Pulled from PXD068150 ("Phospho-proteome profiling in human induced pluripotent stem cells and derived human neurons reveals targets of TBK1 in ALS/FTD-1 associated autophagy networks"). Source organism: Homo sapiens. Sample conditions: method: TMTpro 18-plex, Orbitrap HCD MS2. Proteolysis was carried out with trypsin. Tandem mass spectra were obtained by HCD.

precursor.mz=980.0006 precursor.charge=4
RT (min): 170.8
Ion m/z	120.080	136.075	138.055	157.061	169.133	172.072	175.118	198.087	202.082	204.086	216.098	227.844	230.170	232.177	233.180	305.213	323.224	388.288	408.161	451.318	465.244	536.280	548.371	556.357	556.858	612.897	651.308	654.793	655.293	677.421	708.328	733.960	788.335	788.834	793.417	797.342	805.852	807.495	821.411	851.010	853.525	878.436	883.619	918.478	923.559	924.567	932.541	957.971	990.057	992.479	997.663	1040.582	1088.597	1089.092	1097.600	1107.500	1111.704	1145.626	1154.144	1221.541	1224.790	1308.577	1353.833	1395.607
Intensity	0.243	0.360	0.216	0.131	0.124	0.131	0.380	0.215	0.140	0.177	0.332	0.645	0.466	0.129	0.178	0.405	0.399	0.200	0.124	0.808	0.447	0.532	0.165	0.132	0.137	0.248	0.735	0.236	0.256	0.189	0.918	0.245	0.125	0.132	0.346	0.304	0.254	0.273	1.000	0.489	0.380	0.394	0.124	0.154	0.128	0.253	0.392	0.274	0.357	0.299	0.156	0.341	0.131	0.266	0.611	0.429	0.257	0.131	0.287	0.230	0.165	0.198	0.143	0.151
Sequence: (tmtpro)-C(cam)AN(deam)GLGNDNSSNTLNTDYSFLEINNK(tmtpro)K(tmtpro)
Match probability: 0.99
Other possibilities: nothing close
Calculated mass: 3915.9730 Da | Cleavages seen: 25 of 26 | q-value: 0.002 | Order not fixed by the main ion series: N12-T13
Peak assignments: 451.318 (y1); 883.619 (y2); 997.663 (y3); 1111.704 (y4); 556.357 (y4(2+)); 1224.790 (y5); 612.897 (y5(2+)); 1353.833 (y6); 677.421 (y6(2+)); 733.960 (y7(2+)); 807.495 (y8(2+)); 851.010 (y9(2+)); 932.541 (y10(2+)); 990.057 (y11(2+)); 1040.582 (y12(2+)); 1097.600 (y13(2+)); 1154.144 (y14(2+)); 465.244 (b1); 536.280 (b2); 651.308 (b3); 708.328 (b4); 821.411 (b5); 878.436 (b6); 992.479 (b7); 1107.500 (b8); 1221.541 (b9); 1308.577 (b10); 1395.607 (b11); 1088.597 (y13-18(2+)); 1089.092 (y13-17(2+)); 1145.626 (y14-17(2+)); 793.417 (a5); 172.072 (internal-GN); 198.087 (internal-NT-18); 202.082 (internal-NS); 216.098 (internal-NT); 120.080 (imm. F); 136.075 (imm. Y); 305.213 (tag ion); 556.858 (y4(2+) 13C)